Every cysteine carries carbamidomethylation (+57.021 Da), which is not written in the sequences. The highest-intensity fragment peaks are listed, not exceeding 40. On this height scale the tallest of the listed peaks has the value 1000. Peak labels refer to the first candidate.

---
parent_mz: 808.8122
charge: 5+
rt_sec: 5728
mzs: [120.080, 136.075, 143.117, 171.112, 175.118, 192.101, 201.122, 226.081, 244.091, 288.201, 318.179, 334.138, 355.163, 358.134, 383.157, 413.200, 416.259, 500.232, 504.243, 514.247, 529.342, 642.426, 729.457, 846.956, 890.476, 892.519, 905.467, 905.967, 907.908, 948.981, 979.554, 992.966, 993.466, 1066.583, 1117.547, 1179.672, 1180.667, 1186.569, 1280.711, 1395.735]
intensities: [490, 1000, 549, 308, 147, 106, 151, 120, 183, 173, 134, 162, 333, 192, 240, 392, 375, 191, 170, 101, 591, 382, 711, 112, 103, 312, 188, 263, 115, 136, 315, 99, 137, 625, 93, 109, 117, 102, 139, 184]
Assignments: 175.118 is y1 | 288.201 is y2 | 416.259 is y3 | 529.342 is y4 | 642.426 is y5 | 729.457 is y6 | 892.519 is y7 | 979.554 is y8 | 1066.583 is y9 | 1179.672 is y10 | 1280.711 is y11 | 1395.735 is y12 | 846.956 is y15++ | 890.476 is y16++ | 171.112 is b2 | 318.179 is b3 | 504.243 is b5 | 1117.547 is b11 | 992.966 is b18++ | 1186.569 is b12-H2O | 143.117 is a2 | 201.122 is int(IS) | 226.081 is int(NE-H2O) | 244.091 is int(NE) | 334.138 is int(FAD) | 358.134 is int(NEN) | 413.200 is int(PSLD) | 514.247 is int(PSLDT) | 120.080 is imm. F | 136.075 is imm. Y | 993.466 is b18++ 13C | 1180.667 is y10 13C
Possible identities:
1. AVFADVAEKDASFINENYYISPSLDTLSSYSLLQLR, confident, 99%
Intensity explained: 85%
Bonds covered: 19 of 35
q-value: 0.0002
Protein match: Nucleoporin NUP116/NSP116 (NUP116, Q02630)
Organism: Saccharomyces cerevisiae

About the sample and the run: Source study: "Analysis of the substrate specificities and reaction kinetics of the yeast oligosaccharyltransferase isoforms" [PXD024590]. Species: Saccharomyces cerevisiae. The study compares the two isoforms of the yeast oligosaccharyltransferase complex, containing either Ost3p or Ost6p, purified from engineered strains that express only one isoform. Mass spectrometry of the purified complexes measured glycosylation site occupancy (after EndoH treatment) and site-specific glycan profiles on the complex glycoproteins Stt3p, Wbp1p and Ost1p. Kinetic assays with synthetic peptides and lipid-linked oligosaccharides were done separately by UPLC. Immunopurified OST complexes (Ost4-1D4 tag) digested by FASP with trypsin; for site occupancy, peptides deglycosylated with EndoH; C18 ZipTip desalting; nanoLC C18 on Q Exactive, HCD data-dependent MS/MS (400–2000 m/z for occupancy, 800–2000 m/z for glycoprofiling). The sample: strain: BY4742 derivative; material: purified oligosaccharyltransferase complex; genotype: OST3 complex only (ost6 deletion, OST3 overexpression, OST4-1D4 tag); extract: tryptic peptides, EndoH deglycosylated. Protein cleavage by trypsin. For these measurements the instrument was Q Exactive and fragmentation was done by HCD.